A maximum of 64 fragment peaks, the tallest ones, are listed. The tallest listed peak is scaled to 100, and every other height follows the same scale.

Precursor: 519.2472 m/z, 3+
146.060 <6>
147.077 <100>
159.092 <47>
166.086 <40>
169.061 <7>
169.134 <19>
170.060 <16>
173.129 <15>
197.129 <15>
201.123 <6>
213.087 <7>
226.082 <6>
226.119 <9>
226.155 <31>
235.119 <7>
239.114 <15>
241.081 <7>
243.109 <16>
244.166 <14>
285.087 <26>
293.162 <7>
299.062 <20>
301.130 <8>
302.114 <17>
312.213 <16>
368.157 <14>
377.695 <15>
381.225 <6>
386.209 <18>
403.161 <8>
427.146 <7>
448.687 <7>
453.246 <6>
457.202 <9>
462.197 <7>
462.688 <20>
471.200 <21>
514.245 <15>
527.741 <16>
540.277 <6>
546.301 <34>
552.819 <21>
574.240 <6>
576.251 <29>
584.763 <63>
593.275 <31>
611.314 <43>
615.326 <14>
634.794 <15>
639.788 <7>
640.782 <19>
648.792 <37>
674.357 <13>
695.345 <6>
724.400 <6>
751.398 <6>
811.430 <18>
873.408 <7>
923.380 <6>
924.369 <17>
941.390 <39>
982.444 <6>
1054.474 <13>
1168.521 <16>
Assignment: WDYHTTHINQLQ, 0.99
Modifications: none
Explained intensity: 38%
Cleavages seen: 6 of 11
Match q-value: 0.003
Source protein: D-glucuronyl C5-epimerase (Glce, Q9EPS3)
Position in protein: 577-588
Species: Mus musculus
Observed mass: 1554.720 Da
Ions assigned:
* 147.08 = y1
* 302.11 = b2
* 941.39 = b7
* 471.20 = b7++
* 1054.47 = b8
* 527.74 = b8++
* 1168.52 = b9
* 584.76 = b9++
* 648.79 = b10++
* 923.38 = b7-H2O
* 462.20 = b7-H2O++
* 576.25 = b9-NH3++
* 639.79 = b10-H2O++
* 453.25 = int TTHI
* 159.09 = imm. W

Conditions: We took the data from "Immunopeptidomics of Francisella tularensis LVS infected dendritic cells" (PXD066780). The study identifies MHC class II peptides from Francisella tularensis presented by mouse bone marrow-derived dendritic cells infected with the LVS strain or its dsbA deletion mutant, with lipopolysaccharide-stimulated uninfected cells as controls. It also compares the proteomes of in vitro cultured LVS and LVS dsbA mutant bacteria by label-free quantitation. The spectra come from peptides that were not subjected to protease digestion. Instrument for these spectra: Q Exactive.